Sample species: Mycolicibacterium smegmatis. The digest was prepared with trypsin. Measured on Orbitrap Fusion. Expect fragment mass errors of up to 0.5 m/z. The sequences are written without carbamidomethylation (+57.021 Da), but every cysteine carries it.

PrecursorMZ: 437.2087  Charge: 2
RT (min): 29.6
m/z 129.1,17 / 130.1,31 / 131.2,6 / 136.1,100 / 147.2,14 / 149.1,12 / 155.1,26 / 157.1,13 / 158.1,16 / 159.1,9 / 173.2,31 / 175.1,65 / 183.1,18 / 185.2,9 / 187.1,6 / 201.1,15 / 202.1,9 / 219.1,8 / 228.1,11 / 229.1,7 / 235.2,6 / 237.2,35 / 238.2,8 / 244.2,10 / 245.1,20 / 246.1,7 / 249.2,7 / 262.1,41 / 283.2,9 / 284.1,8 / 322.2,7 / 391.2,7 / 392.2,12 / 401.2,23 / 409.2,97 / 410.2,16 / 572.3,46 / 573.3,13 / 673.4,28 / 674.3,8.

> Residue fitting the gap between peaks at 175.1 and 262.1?
Subtraction gives 87.0, which matches the residue mass of serine (S) (87.0).

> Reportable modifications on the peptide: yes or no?
The answer is no.

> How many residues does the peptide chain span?
Length: 7 residues.

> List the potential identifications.
EATYFSR
Probability correct: 99%
Other candidates: none in contention

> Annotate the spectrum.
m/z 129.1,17 [unassigned] / 130.1,31 [unassigned] / 131.2,6 [unassigned] / 136.1,100 [immonium Y] / 147.2,14 [unassigned] / 149.1,12 [unassigned] / 155.1,26 [unassigned] / 157.1,13 [y1-H2O] / 158.1,16 [y1-NH3] / 159.1,9 [unassigned] / 173.2,31 [a2] / 175.1,65 [y1] / 183.1,18 [b2-H2O] / 185.2,9 [unassigned] / 187.1,6 [unassigned] / 201.1,15 [b2] / 202.1,9 [unassigned] / 219.1,8 [unassigned] / 228.1,11 [unassigned] / 229.1,7 [unassigned] / 235.2,6 [unassigned] / 237.2,35 [unassigned] / 238.2,8 [unassigned] / 244.2,10 [y2-H2O] / 245.1,20 [y2-NH3] / 246.1,7 [unassigned] / 249.2,7 [unassigned] / 262.1,41 [y2] / 283.2,9 [unassigned] / 284.1,8 [unassigned] / 322.2,7 [unassigned] / 391.2,7 [y3-H2O] / 392.2,12 [y3-NH3] / 401.2,23 [unassigned] / 409.2,97 [y3] / 410.2,16 [y3 13C] / 572.3,46 [y4] / 573.3,13 [y4 13C] / 673.4,28 [y5] / 674.3,8 [y5 13C].

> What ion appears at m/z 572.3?
m/z 572.3, ion y4, the last 4 residues (YFSR), charge 1+.

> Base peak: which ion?
The signal at m/z 136.1 corresponds to immonium Y, namely the immonium ion of tyrosine.